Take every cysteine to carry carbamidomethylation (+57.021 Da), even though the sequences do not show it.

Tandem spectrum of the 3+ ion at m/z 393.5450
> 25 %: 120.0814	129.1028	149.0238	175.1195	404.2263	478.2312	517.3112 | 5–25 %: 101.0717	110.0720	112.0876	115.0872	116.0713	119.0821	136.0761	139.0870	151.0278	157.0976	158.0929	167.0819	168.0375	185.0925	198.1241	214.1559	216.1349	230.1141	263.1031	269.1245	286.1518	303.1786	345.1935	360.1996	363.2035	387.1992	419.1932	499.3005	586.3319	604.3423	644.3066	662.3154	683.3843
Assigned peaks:
175.1195 → y1 +R
303.1786 → y2 +Q
404.2263 → y3 +T
517.3112 → y4 +L
604.3423 → y5 +S
216.1349 → b2 +SK
363.2035 → b3 +F
478.2312 → b4 +D
662.3154 → b6 +PS
158.0929 → y1-NH3
286.1518 → y2-NH3
387.1992 → y3-NH3
499.3005 → y4-H2O
586.3319 → y5-H2O
683.3843 → y6-H2O
198.1241 → b2-H2O
345.1935 → b3-H2O
644.3066 → b6-H2O
157.0976 → PS-CO internal
167.0819 → PS-H2O internal
185.0925 → PS internal
230.1141 → TQ internal
263.1031 → FD internal
101.0717 → imm(Q)
112.0876 → imm(R-NH3)
120.0814 → imm(F)
Best match: SKFDPSLTQR
Conf.: 98%
Other possibilities: none
Modifications: none | Precursor mass error: +3.4 ppm | Precursor neutral mass: 1177.613 Da

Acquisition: Biological source: Equus caballus. Recorded for this sample: material: synovial fluid; extract: native (no depletion). The protease here was trypsin. Recorded on Q Exactive.